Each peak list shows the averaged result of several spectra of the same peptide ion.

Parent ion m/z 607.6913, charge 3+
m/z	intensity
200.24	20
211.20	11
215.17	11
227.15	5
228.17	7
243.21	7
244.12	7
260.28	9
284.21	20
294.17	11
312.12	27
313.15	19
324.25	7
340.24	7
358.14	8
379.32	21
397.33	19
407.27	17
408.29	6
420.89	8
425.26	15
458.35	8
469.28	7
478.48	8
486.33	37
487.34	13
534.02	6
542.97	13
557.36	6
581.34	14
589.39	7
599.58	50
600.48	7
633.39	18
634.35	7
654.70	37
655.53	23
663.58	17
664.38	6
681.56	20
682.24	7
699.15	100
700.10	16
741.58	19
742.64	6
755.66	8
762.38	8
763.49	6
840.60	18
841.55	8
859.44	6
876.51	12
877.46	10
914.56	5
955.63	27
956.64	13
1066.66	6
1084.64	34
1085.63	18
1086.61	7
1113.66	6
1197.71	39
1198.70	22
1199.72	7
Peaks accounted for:
y3 +L[Label:13C(6)]MK	397.33
y6 +KPL[Label:13C(6)]	741.58
y7 +V	840.60
y7(2+)	420.89
y8 +D	955.63
y8(2+)	478.48
y9 +E	1084.64
y9(2+)	542.97
y10 +L	1197.71
y10(2+)	599.58
y11(2+) +Q	663.58
y12(2+) +A	699.15
y13(2+) +I	755.66
b2 +Q[Gln->pyro-Glu]V	211.20
b3 +T	312.12
b4 +I	425.26
y3-H2O	379.32
y8-H2O(2+)	469.28
y9-H2O	1066.66
y9-H2O(2+)	534.02
b3-H2O	294.17
b4-H2O	407.27
a3	284.21
y6 13C	742.64
y7 13C	841.55
y8 13C	956.64
y9 13C	1085.63
y10 13C	1198.70
Peptide call: Q[Gln->pyro-Glu]VTIAQLEDVKPL[Label:13C(6)]L[Label:13C(6)]MK, near certain, 99%
Molecular formula: C70[13C]12H141N19O24S | From protein: High-affinity zinc uptake system protein ZnuA (znuA, P39172) | Stretches of unproven order: Q1-V2, K11-L13, L14-K16

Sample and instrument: organism=Escherichia coli. For these spectra the fragmentation method was HCD. Fragment masses are of low resolution, good to about 0.5 m/z.